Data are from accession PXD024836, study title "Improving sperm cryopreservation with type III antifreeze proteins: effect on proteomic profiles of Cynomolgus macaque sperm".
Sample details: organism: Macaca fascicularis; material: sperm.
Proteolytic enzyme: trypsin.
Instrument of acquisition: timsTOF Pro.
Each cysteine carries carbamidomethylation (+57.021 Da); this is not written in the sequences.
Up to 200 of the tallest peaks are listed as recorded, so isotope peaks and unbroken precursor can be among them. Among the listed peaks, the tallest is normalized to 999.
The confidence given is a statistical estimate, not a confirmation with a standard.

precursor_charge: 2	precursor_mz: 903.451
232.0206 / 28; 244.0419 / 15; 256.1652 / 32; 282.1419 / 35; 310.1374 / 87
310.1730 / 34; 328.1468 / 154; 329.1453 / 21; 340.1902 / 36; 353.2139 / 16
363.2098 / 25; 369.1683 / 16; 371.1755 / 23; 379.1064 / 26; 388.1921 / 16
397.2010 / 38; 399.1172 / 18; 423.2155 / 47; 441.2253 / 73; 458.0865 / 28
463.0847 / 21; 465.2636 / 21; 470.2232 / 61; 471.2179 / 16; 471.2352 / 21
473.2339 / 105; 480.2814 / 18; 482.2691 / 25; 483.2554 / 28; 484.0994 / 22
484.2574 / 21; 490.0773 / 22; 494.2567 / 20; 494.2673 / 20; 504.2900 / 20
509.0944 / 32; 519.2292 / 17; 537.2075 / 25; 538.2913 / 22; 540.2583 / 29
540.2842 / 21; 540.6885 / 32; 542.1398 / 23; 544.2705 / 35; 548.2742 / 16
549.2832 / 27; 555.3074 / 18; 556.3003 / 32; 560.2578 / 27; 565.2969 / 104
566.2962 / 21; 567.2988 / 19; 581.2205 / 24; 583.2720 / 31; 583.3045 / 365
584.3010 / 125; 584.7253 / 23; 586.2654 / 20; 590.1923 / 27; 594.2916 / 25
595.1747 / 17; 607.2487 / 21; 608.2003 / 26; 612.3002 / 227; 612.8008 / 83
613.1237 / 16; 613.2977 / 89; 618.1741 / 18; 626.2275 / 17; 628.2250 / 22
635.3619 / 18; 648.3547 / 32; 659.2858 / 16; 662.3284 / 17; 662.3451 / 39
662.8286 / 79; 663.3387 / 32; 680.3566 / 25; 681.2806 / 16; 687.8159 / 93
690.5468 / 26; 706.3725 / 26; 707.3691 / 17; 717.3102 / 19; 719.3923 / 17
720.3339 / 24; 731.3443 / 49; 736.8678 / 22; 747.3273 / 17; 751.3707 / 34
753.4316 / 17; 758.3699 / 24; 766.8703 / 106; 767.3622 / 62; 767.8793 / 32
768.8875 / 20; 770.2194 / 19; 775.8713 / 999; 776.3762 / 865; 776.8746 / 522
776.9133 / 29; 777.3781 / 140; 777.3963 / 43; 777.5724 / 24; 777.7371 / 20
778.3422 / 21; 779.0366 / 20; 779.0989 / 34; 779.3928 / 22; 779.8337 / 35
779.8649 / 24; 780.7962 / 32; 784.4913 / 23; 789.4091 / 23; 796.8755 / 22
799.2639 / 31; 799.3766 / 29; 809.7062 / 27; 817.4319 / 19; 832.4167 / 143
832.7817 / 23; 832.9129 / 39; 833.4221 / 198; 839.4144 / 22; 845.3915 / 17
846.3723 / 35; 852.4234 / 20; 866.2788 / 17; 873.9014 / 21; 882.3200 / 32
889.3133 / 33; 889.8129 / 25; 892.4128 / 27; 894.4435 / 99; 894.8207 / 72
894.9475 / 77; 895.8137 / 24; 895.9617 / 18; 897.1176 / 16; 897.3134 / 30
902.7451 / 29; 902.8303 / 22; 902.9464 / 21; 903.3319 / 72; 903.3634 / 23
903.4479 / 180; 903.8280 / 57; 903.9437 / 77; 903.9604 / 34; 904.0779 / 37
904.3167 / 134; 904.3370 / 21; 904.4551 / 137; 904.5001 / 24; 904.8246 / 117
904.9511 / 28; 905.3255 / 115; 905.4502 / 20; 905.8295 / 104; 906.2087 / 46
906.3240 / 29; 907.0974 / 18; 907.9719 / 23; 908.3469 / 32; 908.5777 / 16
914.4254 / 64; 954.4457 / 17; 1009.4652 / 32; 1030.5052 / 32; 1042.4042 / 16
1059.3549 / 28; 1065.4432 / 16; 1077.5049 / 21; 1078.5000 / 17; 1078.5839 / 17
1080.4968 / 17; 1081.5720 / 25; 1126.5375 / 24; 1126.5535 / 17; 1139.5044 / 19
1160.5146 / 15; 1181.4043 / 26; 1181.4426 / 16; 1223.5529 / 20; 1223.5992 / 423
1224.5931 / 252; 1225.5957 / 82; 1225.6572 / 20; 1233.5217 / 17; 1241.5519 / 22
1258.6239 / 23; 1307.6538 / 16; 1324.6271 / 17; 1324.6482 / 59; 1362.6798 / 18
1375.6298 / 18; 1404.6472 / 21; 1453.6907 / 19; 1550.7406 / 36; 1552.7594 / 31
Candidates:
1) AALPETPPAIDWAYYK: 99%
Calculated mass: 1804.9036 Da
Intensity explained: 54%
Bonds covered: 10 of 15
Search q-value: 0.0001
Neutral mass: 1804.887 Da
Termini: one end was not made by the enzyme
Order taken from the database: A9-W12, Y15-K16
What each peak is:
- b3, 256.17
- internal PET-18, 310.14
- y2, 310.17
- internal PET, 328.15
- b4, 353.21
- y3, 473.23
- internal PPAID, 494.26
- y4, 544.27
- a6, 555.31
- b6-18, 565.30
- b6-18 isotope, 566.30
- b6, 583.30
- y10^2, 612.30
- y10^2 isotope, 612.80
- y10^2 2nd isotope, 613.30
- b7-18, 662.35
- y11^2, 662.83
- b7, 680.36
- y13-18^2, 766.87
- y13-17^2, 767.36
- y13^2, 775.87
- y13^2 isotope, 776.38
- y13^2 2nd isotope, 776.87
- y13^2 3rd isotope, 777.38
- b8, 777.40
- y14^2, 832.42
- y14^2 isotope, 832.91
- p-18^2, 894.44
- p-18^2 isotope, 894.95
- p^2, 903.45
- p^2 isotope, 903.94
- y9, 1126.54
- y10, 1223.60
- y10 isotope, 1224.59
- y10 2nd isotope, 1225.60
- y11, 1324.65
- y12, 1453.69
- y13, 1550.74